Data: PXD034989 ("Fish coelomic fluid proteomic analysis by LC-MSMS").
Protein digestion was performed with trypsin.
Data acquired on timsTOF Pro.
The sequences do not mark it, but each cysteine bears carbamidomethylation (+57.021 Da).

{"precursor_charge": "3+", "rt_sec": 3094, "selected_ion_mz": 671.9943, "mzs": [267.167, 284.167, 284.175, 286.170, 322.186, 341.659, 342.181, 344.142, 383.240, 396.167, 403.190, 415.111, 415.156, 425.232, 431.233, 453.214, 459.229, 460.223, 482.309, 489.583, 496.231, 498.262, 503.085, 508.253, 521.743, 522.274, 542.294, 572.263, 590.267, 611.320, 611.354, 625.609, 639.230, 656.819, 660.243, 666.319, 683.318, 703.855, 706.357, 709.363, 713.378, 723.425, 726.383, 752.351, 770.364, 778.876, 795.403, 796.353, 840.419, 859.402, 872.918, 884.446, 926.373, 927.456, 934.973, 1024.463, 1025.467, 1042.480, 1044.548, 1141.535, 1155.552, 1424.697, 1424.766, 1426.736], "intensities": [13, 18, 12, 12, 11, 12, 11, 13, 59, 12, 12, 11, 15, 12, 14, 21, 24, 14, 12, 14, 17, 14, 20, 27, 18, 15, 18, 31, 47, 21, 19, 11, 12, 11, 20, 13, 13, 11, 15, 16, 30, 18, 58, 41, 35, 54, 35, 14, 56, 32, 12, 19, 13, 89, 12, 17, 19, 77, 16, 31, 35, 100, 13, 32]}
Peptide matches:
1. M(+15.99)TPIMPTAIDSNDEVVHK (fairly confident)
2. MTPIM(+15.99)PTAIDSNDEVVHK (doubtful)
Mods: oxidation on M1
Formula: C85H140N22O30S2
Calculated monoisotopic mass: 2012.9547 Da
Error: +3.2 ppm
Cleavages seen: 11 of 17
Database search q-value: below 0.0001
Protein: Vitellogenin 3, phosvitinless (vtg3, A0A8D0AVN1)
Residues: 926-943
Precursor neutral mass: 2012.961 Da
Annotated peaks (top candidate):
m/z 284.175: y2
m/z 344.142: internal-DEV
m/z 383.240: y3
m/z 431.233: a4
m/z 459.229: b4
m/z 482.309: y4
m/z 521.743: y9^2
m/z 572.263: b5-H2O
m/z 590.267: b5
m/z 611.320: internal-PIMPTA
m/z 611.354: y5
m/z 666.319: parent-NH3^3
m/z 703.855: y13-H2O^2
m/z 709.363: y6-NH3
m/z 726.383: y6
m/z 770.364: b7-H2O
m/z 795.403: b8-CH4SO
m/z 840.419: y7
m/z 859.402: b8
m/z 927.456: y8
m/z 1024.463: y9-H2O
m/z 1025.467: y9-NH3
m/z 1042.480: y9
m/z 1155.552: y10
m/z 1424.697: y13